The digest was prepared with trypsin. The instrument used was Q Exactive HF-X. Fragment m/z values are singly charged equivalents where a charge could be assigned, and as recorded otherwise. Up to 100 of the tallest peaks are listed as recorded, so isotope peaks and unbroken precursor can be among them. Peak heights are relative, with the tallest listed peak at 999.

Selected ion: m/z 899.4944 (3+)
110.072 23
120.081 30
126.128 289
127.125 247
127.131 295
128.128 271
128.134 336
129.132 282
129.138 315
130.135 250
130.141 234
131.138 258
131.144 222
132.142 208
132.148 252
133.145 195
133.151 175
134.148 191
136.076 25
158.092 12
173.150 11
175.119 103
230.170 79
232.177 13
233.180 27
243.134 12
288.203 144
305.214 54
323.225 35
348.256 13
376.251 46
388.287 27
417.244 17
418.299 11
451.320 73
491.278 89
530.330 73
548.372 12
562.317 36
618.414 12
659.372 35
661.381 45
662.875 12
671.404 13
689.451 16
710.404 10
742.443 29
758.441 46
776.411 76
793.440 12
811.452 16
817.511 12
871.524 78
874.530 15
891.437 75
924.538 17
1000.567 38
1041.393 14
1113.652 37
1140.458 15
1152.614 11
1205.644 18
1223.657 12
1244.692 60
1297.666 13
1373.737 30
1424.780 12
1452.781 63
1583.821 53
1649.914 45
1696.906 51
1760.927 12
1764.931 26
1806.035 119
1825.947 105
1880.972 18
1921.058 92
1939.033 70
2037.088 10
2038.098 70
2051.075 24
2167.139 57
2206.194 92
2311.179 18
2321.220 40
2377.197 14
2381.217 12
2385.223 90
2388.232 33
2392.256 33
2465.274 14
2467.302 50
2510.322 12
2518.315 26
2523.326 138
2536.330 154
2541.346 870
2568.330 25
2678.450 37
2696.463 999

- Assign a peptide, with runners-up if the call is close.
  (tmtpro)-ADAVDDK(tmtpro)EMLELVELEIR
Est. probability: 0.99

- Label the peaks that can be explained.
  175.119  y1
288.203  y2
417.244  y3
530.330  y4
659.372  y5
758.441  y6
871.524  y7
1000.567  y8
1113.652  y9
1244.692  y10
1373.737  y11
1806.035  y12
1921.058  y13
2206.194  y16
2321.220  y17
376.251  b1
491.278  b2
562.317  b3
661.381  b4
776.411  b5
891.437  b6
1452.781  b8
1583.821  b9
1696.906  b10
1825.947  b11
1939.033  b12
2038.098  b13
2167.139  b14
158.092  y1-NH3
2392.256  b16-NH3
348.256  a1
1424.780  a8
2696.463  precursor
305.214  cleaved tag
126.128  reporter ion
127.125  reporter ion
127.131  reporter ion
128.128  reporter ion
128.134  reporter ion
129.132  reporter ion
129.138  reporter ion
130.135  reporter ion
130.141  reporter ion
131.138  reporter ion
131.144  reporter ion
132.142  reporter ion
132.148  reporter ion
133.145  reporter ion
133.151  reporter ion
134.148  reporter ion

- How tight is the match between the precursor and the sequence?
  Using the theoretical m/z of 899.4939, one obtains an error of +0.5 ppm.

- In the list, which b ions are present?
  b1, b2, b3, b4, b5, b6, b8, b9, b10, b11, b12, b13 and b14.

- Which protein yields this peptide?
  Elongation factor Tu (TUFM, A0A9F2NV72), residues 191 to 208.

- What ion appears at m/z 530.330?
  The signal at m/z 530.330 corresponds to y4, namely the last 4 residues (LEIR), charge 1+.